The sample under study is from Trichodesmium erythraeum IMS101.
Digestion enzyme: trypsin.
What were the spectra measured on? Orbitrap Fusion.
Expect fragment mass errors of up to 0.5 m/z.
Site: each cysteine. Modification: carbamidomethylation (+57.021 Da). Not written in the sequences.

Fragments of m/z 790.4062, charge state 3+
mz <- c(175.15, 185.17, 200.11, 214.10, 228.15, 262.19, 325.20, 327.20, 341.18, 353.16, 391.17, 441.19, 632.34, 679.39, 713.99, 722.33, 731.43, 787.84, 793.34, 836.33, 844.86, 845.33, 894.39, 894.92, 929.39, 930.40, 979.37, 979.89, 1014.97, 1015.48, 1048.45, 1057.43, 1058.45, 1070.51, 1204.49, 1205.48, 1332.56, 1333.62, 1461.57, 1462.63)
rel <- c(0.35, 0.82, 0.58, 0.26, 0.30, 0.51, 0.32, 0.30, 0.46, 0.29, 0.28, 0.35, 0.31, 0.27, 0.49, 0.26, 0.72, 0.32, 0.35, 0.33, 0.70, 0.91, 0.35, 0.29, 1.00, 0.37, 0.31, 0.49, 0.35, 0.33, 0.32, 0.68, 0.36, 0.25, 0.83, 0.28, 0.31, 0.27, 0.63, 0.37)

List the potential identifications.
LVQAGLVNIEQFQHCQIESR (confidence 0.99)

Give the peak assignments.
y1 +R 175.15 | y2 +S 262.19 | y3 +E 391.17 | y5 +QI 632.34 | y7 +HC 929.39 | y8 +Q 1057.43 | y9 +F 1204.49 | y10 +Q 1332.56 | y11 +E 1461.57 | y11²⁺ 731.43 | y12²⁺ +I 787.84 | y13²⁺ +N 845.33 | y14²⁺ +V 894.39 | y16²⁺ +GL 979.89 | y17²⁺ +A 1014.97 | b3 +LVQ 341.18 | y11-H2O²⁺ 722.33 | a2 185.17 | y18-NH3²⁺ or y18-H2O²⁺ 1070.51 | y7 isotope 930.40 | y8 isotope 1058.45 | y9 isotope 1205.48 | y10 isotope 1333.62 | y11 isotope 1462.63

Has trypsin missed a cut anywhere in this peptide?
No site was missed.

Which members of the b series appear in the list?
b3.

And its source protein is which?
Type II secretion system protein E (Tery_1748, Q114R6), residues 26 to 45.

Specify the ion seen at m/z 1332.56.
Ion: y10. m/z: 1332.56. Corresponds to the last 10 residues (QFQHCQIESR), charge 1+.